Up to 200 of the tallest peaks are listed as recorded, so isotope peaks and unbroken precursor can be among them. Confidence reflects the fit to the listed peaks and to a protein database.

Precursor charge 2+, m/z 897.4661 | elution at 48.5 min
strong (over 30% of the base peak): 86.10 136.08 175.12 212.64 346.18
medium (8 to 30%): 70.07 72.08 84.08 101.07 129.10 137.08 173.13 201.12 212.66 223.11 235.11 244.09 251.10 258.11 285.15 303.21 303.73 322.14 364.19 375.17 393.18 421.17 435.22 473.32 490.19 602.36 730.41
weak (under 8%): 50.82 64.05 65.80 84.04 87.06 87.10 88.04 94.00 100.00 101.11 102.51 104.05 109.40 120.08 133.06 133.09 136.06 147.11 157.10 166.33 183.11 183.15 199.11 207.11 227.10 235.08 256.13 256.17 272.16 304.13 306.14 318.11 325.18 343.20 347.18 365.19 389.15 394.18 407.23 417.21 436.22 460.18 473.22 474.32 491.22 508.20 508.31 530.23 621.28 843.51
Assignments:
m/z 175.12: y_1
m/z 303.21: y_2
m/z 473.32: y_4
m/z 602.36: y_5
m/z 730.41: y_6
m/z 843.51: y_7
m/z 201.12: b_2
m/z 364.19: b_3
m/z 435.22: b_4
m/z 621.28: b_6
m/z 183.11: b_2-H2O
m/z 346.18: b_3-H2O
m/z 417.21: b_4-H2O
m/z 173.13: a_2
m/z 407.23: a_4
m/z 207.11: int. YA-CO
m/z 223.11: int. SY-CO
m/z 235.11: int. YA
m/z 251.10: int. SY
m/z 258.11: int. QE
m/z 304.13: int. SYA-H2O
m/z 306.14: int. YAA
m/z 318.11: int. ADM
m/z 322.14: int. SYA
m/z 389.15: int. AADM
m/z 393.18: int. SYAA
m/z 421.17: int. YAAD
m/z 84.04: E-H2O immonium
m/z 84.08: K-NH3 immonium
m/z 86.10: L/I immonium
m/z 88.04: D immonium
m/z 101.07: Q immonium
m/z 101.11: K immonium
m/z 104.05: M immonium
m/z 136.08: Y immonium
m/z 87.10: L/I immonium+i
m/z 137.08: Y immonium+i
m/z 347.18: b_3-H2O+i
m/z 394.18: int. SYAA+i
m/z 474.32: y_4+i
Possible sequences:
  ISYAADMAQLQEGLKR (0.99)
PTMs: none; Formula: C77H128N22O25S; Calculated monoisotopic mass: 1792.9142 Da; Bond coverage: 10 of 15; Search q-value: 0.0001; Precursor neutral mass: 1792.918 Da; Residues the ladder does not order: I1-S2, A5-D6, M7-Q9, G13-L14

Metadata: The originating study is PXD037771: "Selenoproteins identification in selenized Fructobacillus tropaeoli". Sample source (organism): Fructobacillus tropaeoli. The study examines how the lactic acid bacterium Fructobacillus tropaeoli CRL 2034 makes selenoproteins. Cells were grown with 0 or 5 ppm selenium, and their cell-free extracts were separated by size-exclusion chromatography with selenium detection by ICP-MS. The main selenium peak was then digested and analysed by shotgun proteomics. Recorded for this sample: strain: CRL 2034; material: cell-free extract; medium: MRSf; time: 24 h growth; extract: size-exclusion chromatography selenium peak fraction, trypsin digest. The proteins had been digested by trypsin. The mass spectrometer used was Q Exactive HF, with HCD as the fragmentation method.